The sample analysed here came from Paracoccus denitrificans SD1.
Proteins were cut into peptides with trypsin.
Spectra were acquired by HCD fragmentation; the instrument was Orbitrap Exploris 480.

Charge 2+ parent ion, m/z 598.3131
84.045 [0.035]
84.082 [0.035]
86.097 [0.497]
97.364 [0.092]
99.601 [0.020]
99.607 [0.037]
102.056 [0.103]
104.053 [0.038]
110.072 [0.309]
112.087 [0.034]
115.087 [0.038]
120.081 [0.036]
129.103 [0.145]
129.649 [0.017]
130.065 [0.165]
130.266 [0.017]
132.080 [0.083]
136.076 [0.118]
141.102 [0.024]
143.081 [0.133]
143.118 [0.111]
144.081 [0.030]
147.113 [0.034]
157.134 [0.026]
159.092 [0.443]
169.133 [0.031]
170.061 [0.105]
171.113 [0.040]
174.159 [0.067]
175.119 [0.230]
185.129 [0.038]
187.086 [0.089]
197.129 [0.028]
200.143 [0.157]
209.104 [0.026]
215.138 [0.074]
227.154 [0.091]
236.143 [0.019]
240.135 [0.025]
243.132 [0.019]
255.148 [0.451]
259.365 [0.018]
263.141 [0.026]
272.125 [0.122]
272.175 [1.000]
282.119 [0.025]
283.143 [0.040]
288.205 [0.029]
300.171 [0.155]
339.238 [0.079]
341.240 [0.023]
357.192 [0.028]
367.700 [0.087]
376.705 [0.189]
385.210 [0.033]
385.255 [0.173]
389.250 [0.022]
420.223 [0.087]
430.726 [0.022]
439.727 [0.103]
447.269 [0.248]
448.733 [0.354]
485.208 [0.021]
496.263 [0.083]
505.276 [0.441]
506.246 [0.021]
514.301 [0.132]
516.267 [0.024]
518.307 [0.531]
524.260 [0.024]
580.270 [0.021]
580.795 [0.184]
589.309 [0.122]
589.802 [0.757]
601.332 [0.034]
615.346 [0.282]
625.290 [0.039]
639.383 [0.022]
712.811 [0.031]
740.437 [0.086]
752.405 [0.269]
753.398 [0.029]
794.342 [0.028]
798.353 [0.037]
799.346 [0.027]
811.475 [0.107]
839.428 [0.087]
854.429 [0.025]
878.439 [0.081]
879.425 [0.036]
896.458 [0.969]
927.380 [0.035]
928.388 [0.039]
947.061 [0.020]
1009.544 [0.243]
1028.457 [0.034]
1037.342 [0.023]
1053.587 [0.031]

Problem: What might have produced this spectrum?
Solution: WLGSHTELPR
Probability correct: 99%

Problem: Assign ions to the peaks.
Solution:
* 84.045 = immonium E-18
* 86.097 = immonium L/I
* 102.056 = immonium E
* 110.072 = immonium H
* 112.087 = immonium R-17
* 143.118 = int LG-28
* 159.092 = immonium W
* 171.113 = int LG
* 175.119 = y(1)
* 215.138 = int EL-28
* 243.132 = int EL
* 255.148 = y(2)-17
* 272.175 = y(2)
* 282.119 = int GSH
* 300.171 = b(2)
* 357.192 = b(3)
* 367.700 = y(6)-18^2
* 376.705 = y(6)^2
* 385.255 = y(3)
* 420.223 = y(7)^2
* 439.727 = y(8)-18^2
* 448.733 = y(8)^2
* 505.276 = y(9)^2
* 514.301 = y(4)
* 589.309 = p-18^2
* 589.802 = p-17^2
* 615.346 = y(5)
* 752.405 = y(6)
* 878.439 = y(8)-18
* 879.425 = y(8)-17
* 896.458 = y(8)
* 1009.544 = y(9)

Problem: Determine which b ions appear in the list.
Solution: b2 and b3.

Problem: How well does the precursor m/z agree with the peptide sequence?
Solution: That is an error of -2.4 ppm, since the calculated m/z is 598.3146.